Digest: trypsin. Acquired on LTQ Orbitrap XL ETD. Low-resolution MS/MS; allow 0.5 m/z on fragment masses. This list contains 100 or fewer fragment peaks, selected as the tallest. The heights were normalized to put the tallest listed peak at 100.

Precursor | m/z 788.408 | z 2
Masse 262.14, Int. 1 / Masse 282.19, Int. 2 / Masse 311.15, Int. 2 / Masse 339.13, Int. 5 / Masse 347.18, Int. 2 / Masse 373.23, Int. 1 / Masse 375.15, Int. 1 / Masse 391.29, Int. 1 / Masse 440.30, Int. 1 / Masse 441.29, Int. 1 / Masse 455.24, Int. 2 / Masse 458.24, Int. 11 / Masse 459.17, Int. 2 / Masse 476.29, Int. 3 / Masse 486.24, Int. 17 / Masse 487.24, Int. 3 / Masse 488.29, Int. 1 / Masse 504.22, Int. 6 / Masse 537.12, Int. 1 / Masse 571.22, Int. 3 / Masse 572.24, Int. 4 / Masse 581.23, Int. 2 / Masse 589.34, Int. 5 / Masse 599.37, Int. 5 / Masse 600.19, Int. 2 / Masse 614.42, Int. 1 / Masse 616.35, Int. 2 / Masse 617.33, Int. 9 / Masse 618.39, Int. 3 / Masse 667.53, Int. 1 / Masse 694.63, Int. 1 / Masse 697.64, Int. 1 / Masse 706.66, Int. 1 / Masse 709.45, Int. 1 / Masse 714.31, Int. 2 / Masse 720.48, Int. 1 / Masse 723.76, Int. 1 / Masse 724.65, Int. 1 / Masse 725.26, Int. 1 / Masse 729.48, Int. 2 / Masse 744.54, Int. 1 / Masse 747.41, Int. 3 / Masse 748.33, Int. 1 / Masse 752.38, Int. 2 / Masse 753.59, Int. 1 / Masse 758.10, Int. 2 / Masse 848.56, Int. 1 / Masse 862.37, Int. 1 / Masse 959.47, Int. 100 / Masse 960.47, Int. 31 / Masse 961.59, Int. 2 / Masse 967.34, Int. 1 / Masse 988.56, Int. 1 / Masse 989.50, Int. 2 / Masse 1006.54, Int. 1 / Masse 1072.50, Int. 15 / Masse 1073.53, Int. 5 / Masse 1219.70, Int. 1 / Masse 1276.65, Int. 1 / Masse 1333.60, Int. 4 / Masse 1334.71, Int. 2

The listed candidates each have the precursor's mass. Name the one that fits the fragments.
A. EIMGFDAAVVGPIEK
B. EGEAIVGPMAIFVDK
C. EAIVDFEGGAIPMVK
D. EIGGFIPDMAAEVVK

Candidate D, EIGGFIPDMAAEVVK.

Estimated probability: 99%
Interpreted peaks: y7 747.41 | y9 959.47 | y10 1072.50 | y13 1333.60 | b5 504.22 | b6 617.33 | b4-H2O 339.13 | b5-H2O 486.24 | a5 476.29 | a6 589.34 | b6 iso1 618.39 | y7 iso1 748.33 | y10 iso1 1073.53 | y13 iso1 1334.71